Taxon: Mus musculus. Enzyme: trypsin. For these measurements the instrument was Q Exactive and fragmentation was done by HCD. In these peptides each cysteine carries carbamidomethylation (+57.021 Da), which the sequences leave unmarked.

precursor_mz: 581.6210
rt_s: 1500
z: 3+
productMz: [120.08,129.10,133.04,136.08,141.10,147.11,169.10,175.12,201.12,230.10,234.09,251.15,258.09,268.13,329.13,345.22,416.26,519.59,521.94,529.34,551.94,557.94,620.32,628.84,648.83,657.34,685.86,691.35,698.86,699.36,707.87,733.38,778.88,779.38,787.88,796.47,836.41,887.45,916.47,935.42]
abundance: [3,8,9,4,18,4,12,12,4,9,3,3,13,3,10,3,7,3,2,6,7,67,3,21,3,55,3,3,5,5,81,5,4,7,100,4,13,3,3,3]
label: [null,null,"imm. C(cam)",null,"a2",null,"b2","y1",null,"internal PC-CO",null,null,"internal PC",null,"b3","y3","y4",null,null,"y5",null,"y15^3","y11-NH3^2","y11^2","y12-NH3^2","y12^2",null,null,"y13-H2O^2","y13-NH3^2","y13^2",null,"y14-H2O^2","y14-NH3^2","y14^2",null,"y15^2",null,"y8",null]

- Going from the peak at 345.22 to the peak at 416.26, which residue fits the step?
  The observed gap, 71.04, agrees with the residue mass of alanine (A), 71.04.

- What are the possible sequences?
  APCTGPSREEELAAVR
Assignment confidence: near certain, 99%